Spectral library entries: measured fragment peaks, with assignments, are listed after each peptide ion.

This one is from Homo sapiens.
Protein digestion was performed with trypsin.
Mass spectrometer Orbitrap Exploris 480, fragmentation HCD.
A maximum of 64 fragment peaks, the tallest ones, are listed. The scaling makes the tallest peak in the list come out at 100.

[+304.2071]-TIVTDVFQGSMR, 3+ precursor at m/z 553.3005
110.071 / 37
115.087 / 6
120.081 / 100 "imm F"
136.076 / 34
158.093 / 13 "y1-NH3"
159.092 / 12
165.103 / 7
175.119 / 36 "y1"
183.113 / 5
187.108 / 6
199.071 / 4 "int. TD-H2O"
217.082 / 8 "int. TD"
230.170 / 17
232.177 / 5
233.181 / 8
272.171 / 5
276.134 / 5 "int. FQ"
289.133 / 4 "y2-NH3"
305.215 / 30 "tag ion"
306.160 / 6 "y2"
311.135 / 6
323.225 / 11
362.236 / 6
374.220 / 4
376.252 / 5
376.289 / 5
388.252 / 6
388.288 / 11
390.304 / 6
393.192 / 4 "y3"
404.283 / 21
406.262 / 46 "b1"
418.299 / 17
433.186 / 4 "y4-NH3"
433.273 / 11
450.214 / 28 "y4"
451.320 / 41
455.286 / 10
491.350 / 14 "a2"
501.336 / 7 "b2-H2O"
511.829 / 12
517.367 / 23
519.346 / 66 "b2"
548.373 / 4
560.261 / 5 "y5-H2O"
561.245 / 12 "y5-NH3"
564.403 / 14
566.310 / 5
568.372 / 5
578.270 / 21 "y5"
596.880 / 9
618.415 / 23 "b3"
633.352 / 5
637.385 / 9
680.431 / 23
719.461 / 5 "b4"
725.340 / 36 "y6"
746.438 / 5
793.511 / 10
824.409 / 9 "y7"
834.488 / 43 "b5"
933.556 / 5 "b6"
939.434 / 4 "y8"
1040.483 / 9 "y9"
Reliability: almost certain, 99%

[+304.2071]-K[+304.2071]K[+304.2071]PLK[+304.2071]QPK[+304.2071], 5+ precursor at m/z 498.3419
110.071 / 100
112.087 / 16
115.087 / 13
116.071 / 7
120.069 / 7
120.081 / 28
136.076 / 16
158.093 / 9
175.119 / 64
179.170 / 9
230.170 / 67
232.177 / 14
233.180 / 23
305.215 / 63 "tag ion"
323.225 / 18
369.261 / 8 "b1++"
388.234 / 7
388.288 / 46
394.252 / 8
404.005 / 24
416.725 / 7
425.842 / 9
434.257 / 13
442.271 / 7
451.320 / 68 "y1"
485.832 / 8
530.781 / 12
533.321 / 8
535.618 / 7
548.373 / 82 "y2"
580.360 / 11
582.394 / 13
582.642 / 15
582.893 / 15
583.646 / 19
584.146 / 22
659.401 / 10 "y3-NH3"
659.940 / 13 "y6++"
662.363 / 8
666.839 / 9
667.339 / 16
668.844 / 16
669.848 / 24
722.476 / 21
723.141 / 29
725.148 / 19
732.802 / 9
815.411 / 7
816.538 / 8
837.520 / 11
944.453 / 8
1002.643 / 14
1004.141 / 31
1007.143 / 9
1008.658 / 15
1009.644 / 8
1010.163 / 17 "b7-H2O++"
1011.668 / 33
1013.168 / 18
1019.130 / 9
1158.722 / 8
1163.740 / 7
1847.111 / 7
1867.176 / 7
Reliability: almost certain, 99%

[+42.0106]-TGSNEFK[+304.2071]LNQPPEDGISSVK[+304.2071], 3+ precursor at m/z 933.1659
110.071 / 8
120.081 / 12 "imm F"
136.076 / 7
144.066 / 9 "b1"
183.077 / 30 "b2-H2O"
195.113 / 14 "int. PP"
199.108 / 14 "int. PE-CO"
209.092 / 7 "int. PE-H2O"
226.082 / 13 "int. NE-H2O"
227.103 / 17 "int. PE"
230.170 / 24
233.180 / 14
241.093 / 8
244.093 / 19 "int. NE"
260.125 / 7 "a3"
270.109 / 14 "b3-H2O"
288.119 / 10 "b3"
305.215 / 57 "tag ion"
324.156 / 15 "int. PPE"
342.129 / 24 "int. PED"
384.152 / 15 "b4-H2O"
388.147 / 9 "int. GSNE"
388.288 / 87
399.151 / 25 "int. PEDG"
402.163 / 7 "b4"
439.182 / 30 "int. PPED"
451.320 / 100 "y1"
461.305 / 13
484.239 / 12
496.204 / 21 "int. PPEDG"
512.234 / 9 "int. PEDGI"
513.194 / 14 "b5-H2O"
531.205 / 38 "b5"
546.393 / 8 "int. K[+304.2071]L"
550.389 / 32 "y2"
580.378 / 20 "int. FK[+304.2071]"
581.292 / 31
609.288 / 11 "int. PPEDGI"
618.343 / 8 "y9++"
637.420 / 42 "y3"
657.867 / 7 "y10-H2O++"
660.437 / 14 "int. K[+304.2071]LN"
666.870 / 57 "y10++"
693.462 / 7 "int. FK[+304.2071]L"
706.444 / 7 "y4-H2O"
709.421 / 14 "int. EFK[+304.2071]"
724.453 / 97 "y4"
788.496 / 10 "int. K[+304.2071]LNQ"
807.501 / 9 "int. FK[+304.2071]LN"
837.540 / 8 "y5"
894.559 / 28 "y6"
935.562 / 7
1009.582 / 12 "y7"
1082.579 / 12 "a7"
1093.554 / 7 "b7-NH3"
1110.575 / 44 "b7"
1138.628 / 7 "y8"
1177.618 / 9
1223.659 / 15 "b8"
1235.682 / 22 "y9"
1332.732 / 34 "y10"
1337.703 / 19 "b9"
1354.728 / 12
1465.756 / 11 "b10"
Reliability: almost certain, 99%

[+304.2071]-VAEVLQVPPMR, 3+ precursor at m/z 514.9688
110.071 / 22
112.087 / 5 "imm R-NH3"
115.087 / 5
116.071 / 3
120.081 / 32
136.076 / 32
158.093 / 8 "y1-NH3"
169.133 / 4
175.119 / 28 "y1"
183.113 / 6
183.150 / 4
195.113 / 3 "int. PP"
200.139 / 6 "int. QV-CO"
201.106 / 5 "int. PM-CO"
217.137 / 3
226.667 / 5
228.134 / 6 "int. QV"
229.101 / 4 "int. PM"
230.170 / 9
242.150 / 11 "int. LQ"
250.637 / 6 "y4++"
251.138 / 7
254.162 / 3
288.203 / 4
289.133 / 4 "y2-NH3"
296.709 / 4
305.215 / 24 "tag ion"
306.159 / 3 "y2"
326.153 / 5 "int. PPM"
343.181 / 5
344.163 / 4
376.288 / 11 "a1"
386.185 / 10 "y3-NH3"
388.288 / 9
403.212 / 20 "y3"
404.283 / 29 "b1"
416.736 / 3
418.298 / 5
440.232 / 5
442.272 / 3
451.320 / 15
463.285 / 4
475.320 / 29 "b2"
482.256 / 3 "y4-H2O"
483.238 / 21 "y4-NH3"
500.265 / 72 "y4"
505.330 / 3
543.799 / 4
562.350 / 3
576.367 / 12 "a3"
594.325 / 3
599.332 / 15 "y5"
604.362 / 100 "b3"
621.337 / 4
647.369 / 4
658.387 / 3
675.437 / 11 "a4"
703.431 / 50 "b4"
710.369 / 7 "y6-NH3"
727.394 / 13 "y6"
751.382 / 3
787.395 / 3
816.517 / 12 "b5"
840.476 / 3 "y7"
Reliability: almost certain, 99%

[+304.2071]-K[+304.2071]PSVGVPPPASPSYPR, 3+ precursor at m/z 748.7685
110.071 / 100
112.051 / 14
120.081 / 24
136.076 / 23 "imm Y"
158.093 / 15 "y1-NH3"
167.082 / 17
175.119 / 86 "y1"
185.092 / 19
199.108 / 14
213.087 / 24
225.099 / 18
230.170 / 87
232.177 / 18
233.181 / 45
243.134 / 18
254.150 / 35 "int. GVP"
272.172 / 16 "y2"
282.145 / 13
288.203 / 52
305.215 / 93 "tag ion"
323.225 / 45
348.257 / 18
355.265 / 17
369.262 / 17 "b1++"
376.252 / 94
388.288 / 36
406.262 / 15
418.298 / 28
451.320 / 50
486.251 / 29 "y9++"
489.336 / 70
539.350 / 34 "b5++"
574.886 / 14
588.884 / 20 "b6++"
590.385 / 14
602.420 / 38
618.378 / 14
619.321 / 17 "y5"
629.300 / 19
630.357 / 33
645.332 / 28
706.352 / 15 "y6"
708.368 / 24
709.371 / 25
716.882 / 15
731.860 / 21
737.517 / 40 "b1"
745.384 / 25
760.356 / 23 "y7-NH3"
811.409 / 14
874.442 / 48 "y8"
878.470 / 15
889.402 / 17
908.461 / 22
909.461 / 31
925.450 / 14
971.494 / 28 "y9"
986.453 / 91
1068.547 / 72 "y10"
1271.618 / 16
1272.621 / 20
1274.629 / 16
1276.641 / 16
1507.791 / 26 "y15"
Reliability: almost certain, 99%

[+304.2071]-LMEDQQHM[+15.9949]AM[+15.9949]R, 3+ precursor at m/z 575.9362
110.071 / 100 "imm H"
112.087 / 12 "imm R-NH3"
115.086 / 10
116.071 / 5
119.066 / 4
120.081 / 4
136.076 / 11
144.079 / 4
158.092 / 12 "y1-NH3"
175.119 / 44 "y1"
181.060 / 4
193.109 / 4
221.103 / 14
226.082 / 4
226.119 / 4
227.066 / 6 "int. ED-H2O"
230.171 / 10
233.181 / 6
235.188 / 4
241.130 / 4
244.093 / 12 "int. DQ"
245.077 / 5 "int. ED"
249.098 / 4
258.157 / 5 "y2-CH4SO"
272.172 / 15
275.148 / 11
279.134 / 6
305.214 / 20 "tag ion"
307.147 / 7
323.225 / 6
329.193 / 18 "y3-CH4SO"
330.173 / 4
376.118 / 6 "int. MED"
385.206 / 5
388.288 / 5
390.304 / 10 "a1"
392.248 / 4
393.191 / 7 "y3"
412.230 / 44
418.298 / 54 "b1"
476.229 / 14 "y4-CH4SO"
478.267 / 14
533.608 / 4
540.227 / 4 "y4"
549.289 / 38
549.339 / 39 "b2"
593.792 / 4 "b7++"
613.287 / 15 "y5-CH4SO"
650.388 / 5 "a3"
660.323 / 6
677.349 / 14
678.384 / 18 "b3"
684.363 / 4
741.346 / 4 "y6-CH4SO"
788.382 / 5
793.407 / 36 "b4"
805.406 / 6
810.436 / 5
920.431 / 5
921.468 / 12 "b5"
1049.467 / 4
1049.536 / 5
1163.490 / 4
1180.515 / 13
Reliability: almost certain, 99%